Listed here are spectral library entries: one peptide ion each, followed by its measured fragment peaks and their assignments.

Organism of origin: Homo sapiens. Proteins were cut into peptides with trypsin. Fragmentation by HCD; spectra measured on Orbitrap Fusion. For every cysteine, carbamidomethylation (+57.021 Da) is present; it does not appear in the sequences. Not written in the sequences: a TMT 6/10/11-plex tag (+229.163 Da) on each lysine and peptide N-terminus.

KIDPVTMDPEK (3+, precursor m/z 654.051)
110.071: 0.03
116.071: 0.05
120.081: 0.03
173.452: 0.04
173.461: 0.13
230.170: 0.15 "cleaved tag"
248.181: 0.06
301.689: 0.04 "y3++"
331.217: 0.04
359.213: 0.18
376.276: 0.11 "y1"
407.772: 0.08
408.273: 1.00 "b3++"
444.302: 0.03
456.799: 0.04 "b4++"
458.204: 0.07
472.297: 0.10
490.308: 0.04
492.336: 0.07
505.318: 0.03 "y2"
506.334: 0.11 "b5++"
547.854: 0.04 "b6-H2O++"
556.858: 0.07 "b6++"
602.371: 0.52 "y3"
621.321: 0.06
621.823: 0.09
622.386: 0.12
649.070: 0.07
660.420: 0.03
679.892: 0.25 "b8++"
717.399: 0.08 "y4"
815.539: 0.08 "b3"
848.438: 0.05 "y5"
902.012: 0.06
902.515: 0.08
949.488: 0.09 "y6"
1061.471: 0.12
1145.607: 0.28 "y8"
1174.556: 0.04
1358.780: 0.04 "b8"
Confidence in the match: firm

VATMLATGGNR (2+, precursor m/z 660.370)
110.071: 0.05
112.087: 0.05 "immonium R-NH3"
158.092: 0.08 "y1-NH3"
175.119: 0.30 "y1"
230.170: 0.77 "cleaved tag"
248.181: 0.08
255.109: 0.06
272.135: 0.12 "y2-NH3"
301.244: 0.42 "a1"
312.130: 0.07
329.156: 0.05 "y3-NH3"
329.239: 0.59 "b1"
369.152: 0.09
386.179: 0.10 "y4-NH3"
400.276: 0.29 "b2"
403.205: 0.08 "y4"
470.199: 0.05
487.226: 0.09 "y5-NH3"
501.324: 0.26 "b3"
504.254: 0.10 "y5"
575.291: 0.15 "y6"
604.368: 0.05 "a4"
632.365: 0.45 "b4"
638.357: 0.34
651.365: 0.32 "prec-H2O++"
651.863: 0.39 "prec-NH3++"
688.375: 0.19 "y7"
745.450: 0.43 "b5"
816.487: 0.42 "b6"
819.415: 0.19 "y8"
917.535: 0.16 "b7"
920.464: 0.35 "y9"
991.501: 1.00 "y10"
1031.578: 0.09 "b9"
1090.569: 0.29
1144.590: 0.06
1145.603: 0.12
1161.605: 0.33
1162.606: 0.79
1164.615: 0.87
Confidence in the match: firm

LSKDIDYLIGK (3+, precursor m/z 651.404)
120.081: 0.33
133.086: 0.47
136.076: 0.15 "immonium Y"
149.536: 0.19
149.542: 0.17
149.549: 0.53
149.556: 0.17
149.563: 0.17
173.457: 0.35
177.112: 0.13
226.118: 0.27
230.170: 0.42 "cleaved tag"
248.181: 0.20
376.275: 0.42 "y1"
433.297: 0.44 "y2"
451.789: 0.44 "b4++"
477.324: 0.12
487.308: 0.25
546.382: 0.36 "y3"
548.360: 0.15
565.845: 1.00 "b6++"
574.341: 0.17
575.279: 0.24
593.817: 0.24
647.377: 0.39 "b7++"
689.920: 0.15
702.398: 0.16
703.338: 0.20
703.919: 0.49 "b8++"
760.459: 0.17 "b9++"
805.481: 0.23 "y10++"
822.530: 0.43 "y5"
827.482: 0.13
850.406: 0.38
897.545: 0.20
898.043: 0.48
899.048: 0.70
937.557: 0.15 "y6"
949.470: 0.22
1174.585: 0.34
Confidence in the match: firm

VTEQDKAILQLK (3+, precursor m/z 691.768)
110.071: 0.14
120.081: 0.11
173.452: 0.10
173.461: 0.38
230.170: 0.74 "cleaved tag"
248.181: 0.32
301.244: 0.12 "a1"
329.238: 0.17 "b1"
376.276: 0.41 "y1"
433.298: 0.10
489.360: 0.24 "y2"
562.341: 0.12
580.341: 0.13 "b6++"
603.401: 0.09
615.860: 0.25 "b7++"
617.420: 0.16 "y3"
636.445: 0.47 "y7++"
658.402: 0.09
672.402: 0.31 "b8++"
677.426: 0.09
685.765: 0.09 "prec-H2O+++"
686.096: 0.16 "prec-NH3+++"
704.348: 0.11
728.945: 0.26 "b9++"
730.503: 0.29 "y4"
757.989: 0.13 "y9++"
792.974: 0.19 "b10++"
802.416: 0.49 "b5"
824.946: 0.12
825.704: 0.13
843.585: 0.16 "y5"
849.518: 0.13 "b11++"
873.033: 0.27 "y11++"
882.808: 0.09
917.624: 0.11
922.568: 0.16
951.578: 0.11
958.086: 0.38
958.587: 1.00
1227.686: 0.09
Confidence in the match: firm

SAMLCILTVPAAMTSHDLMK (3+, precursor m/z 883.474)
173.461: 0.79
230.170: 0.62 "cleaved tag"
240.134: 0.15 "internal-PAA"
248.181: 0.28
343.253: 0.14
361.199: 0.49
376.275: 0.61 "y1"
400.275: 0.14
407.737: 0.23
453.244: 0.19
507.316: 0.18 "y2"
519.281: 0.23 "b3"
551.302: 0.25
560.310: 0.17
620.402: 0.38 "y3"
632.368: 0.30 "b4"
661.304: 0.22
701.386: 0.22
715.870: 0.57 "y11++"
735.427: 0.32 "y4"
777.401: 0.18
792.395: 0.93 "b5"
861.489: 0.49
872.493: 0.25 "y5"
874.473: 0.27
905.480: 0.79 "b6"
937.467: 0.18
959.518: 0.30 "y6"
995.512: 0.26
1018.565: 0.37 "b7"
1059.532: 0.17
1060.561: 0.30 "y7"
1101.600: 0.55 "b8-H2O"
1119.609: 0.42 "b8"
1145.571: 0.35
1191.602: 0.16 "y8"
1200.664: 0.42 "b9-H2O"
1247.107: 0.18
1262.647: 0.15 "y9"
1430.734: 1.00 "y11"
Confidence in the match: firm